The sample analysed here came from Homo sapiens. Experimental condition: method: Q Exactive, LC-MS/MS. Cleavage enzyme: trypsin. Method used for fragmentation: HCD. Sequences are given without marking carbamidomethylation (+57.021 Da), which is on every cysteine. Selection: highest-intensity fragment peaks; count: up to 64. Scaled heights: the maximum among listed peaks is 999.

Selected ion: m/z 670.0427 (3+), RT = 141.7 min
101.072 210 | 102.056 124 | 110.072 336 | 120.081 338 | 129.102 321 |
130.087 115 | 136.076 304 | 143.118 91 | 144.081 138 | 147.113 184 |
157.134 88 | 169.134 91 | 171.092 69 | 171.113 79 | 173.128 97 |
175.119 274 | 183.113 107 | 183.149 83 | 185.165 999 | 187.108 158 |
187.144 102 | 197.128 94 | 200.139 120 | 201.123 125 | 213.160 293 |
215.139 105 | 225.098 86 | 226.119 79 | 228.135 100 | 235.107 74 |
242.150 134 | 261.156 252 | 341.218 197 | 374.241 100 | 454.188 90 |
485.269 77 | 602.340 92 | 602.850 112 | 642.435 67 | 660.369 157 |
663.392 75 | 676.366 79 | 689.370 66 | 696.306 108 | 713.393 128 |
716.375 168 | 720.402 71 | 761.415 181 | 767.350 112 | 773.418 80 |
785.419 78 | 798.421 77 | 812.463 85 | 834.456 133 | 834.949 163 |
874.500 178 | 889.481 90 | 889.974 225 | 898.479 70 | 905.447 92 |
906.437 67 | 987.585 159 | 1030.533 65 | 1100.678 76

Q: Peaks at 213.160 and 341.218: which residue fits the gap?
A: The gap is 128.058, which matches glutamine (Q), residue mass 128.059.

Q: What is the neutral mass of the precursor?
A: It is 2007.106 Da, since (m/z − 1.00728) × 3 gives that value.

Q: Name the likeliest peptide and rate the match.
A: VIQVEN[Deamidated]SHIILTGASALNK
Assignment confidence: 0.99

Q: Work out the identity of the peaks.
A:
101.07: Imm-Q
102.06: Imm-E
110.07: Imm-H
129.10: y1-H2O
130.09: y1-NH3
147.11: y1
185.17: a2
187.14: int LT-CO
197.13: int LT-H2O
200.14: int QV-CO
213.16: b2
215.14: int LT
225.10: int SH
228.14: int QV
242.15: int IQ
261.16: y2
341.22: b3
374.24: y3
660.37: y7
720.40: y14++
761.42: y8
773.42: b15-H2O++
834.46: y16++
874.50: y9
889.48: y17-H2O++
889.97: y17-NH3++
898.48: y17++
987.59: y10
1100.68: y11

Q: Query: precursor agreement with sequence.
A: The calculated m/z equals 670.0406; accordingly, the error equals +3.1 ppm.